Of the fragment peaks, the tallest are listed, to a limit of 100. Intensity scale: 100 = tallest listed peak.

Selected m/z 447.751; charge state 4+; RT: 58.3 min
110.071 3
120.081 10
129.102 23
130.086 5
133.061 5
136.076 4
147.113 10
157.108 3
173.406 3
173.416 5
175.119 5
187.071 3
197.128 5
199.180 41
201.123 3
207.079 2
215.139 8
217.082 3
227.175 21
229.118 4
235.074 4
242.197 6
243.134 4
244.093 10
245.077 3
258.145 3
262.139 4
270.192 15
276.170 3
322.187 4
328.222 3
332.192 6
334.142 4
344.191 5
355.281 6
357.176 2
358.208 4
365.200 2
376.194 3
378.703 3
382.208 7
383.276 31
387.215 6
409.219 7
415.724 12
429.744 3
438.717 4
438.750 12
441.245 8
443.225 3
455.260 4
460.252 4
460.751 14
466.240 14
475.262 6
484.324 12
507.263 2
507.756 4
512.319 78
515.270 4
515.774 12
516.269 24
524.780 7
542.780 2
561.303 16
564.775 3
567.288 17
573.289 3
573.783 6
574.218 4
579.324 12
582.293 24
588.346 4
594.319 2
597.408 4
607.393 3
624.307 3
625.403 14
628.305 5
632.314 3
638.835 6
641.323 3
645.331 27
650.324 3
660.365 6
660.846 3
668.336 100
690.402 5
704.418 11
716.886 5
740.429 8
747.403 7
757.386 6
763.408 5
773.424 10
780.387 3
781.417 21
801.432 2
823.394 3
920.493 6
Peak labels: 120.081 immonium F, 129.102 y1-H2O, 130.086 y1-NH3, 147.113 y1, 242.197 a2, 258.145 y2-NH3, 270.192 b2, 332.192 y3, 355.281 a3, 357.176 int. LDQ, 378.703 y7-NH3²⁺, 383.276 b3, 387.215 y7²⁺, 443.225 y4-NH3, 460.252 y4, 460.751 y8²⁺, 484.324 a4, 512.319 b4, 516.269 y9-NH3²⁺, 524.780 y9²⁺, 573.289 y10-H2O²⁺, 573.783 y10-NH3²⁺, 582.293 y10²⁺, 597.408 a5, 607.393 b5-H2O, 625.403 b5, 628.305 y6-NH3, 638.835 y11²⁺, 645.331 y6, 740.429 b6, 773.424 y7, 920.493 y8
Call: RILELDQFKGQQGQK (prob. 0.99)
Intensity explained: 43%
Backbone bonds with an ion: 11 of 14
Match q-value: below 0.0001
Measured neutral mass: 1786.975 Da

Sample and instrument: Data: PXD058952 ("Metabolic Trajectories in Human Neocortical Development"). Sampled organism(s): Homo sapiens. The study maps metabolic rewiring during human neocortical development, following neocortex-derived neuroepithelial stem cells as they differentiate into neurons over four months with quantitative proteomics. Findings were checked in cerebro-cortical organoids and in a microdissected human neocortical specimen. The proteins had been digested by trypsin. Mass spectrometer: Orbitrap Fusion. Fragmentation method: HCD.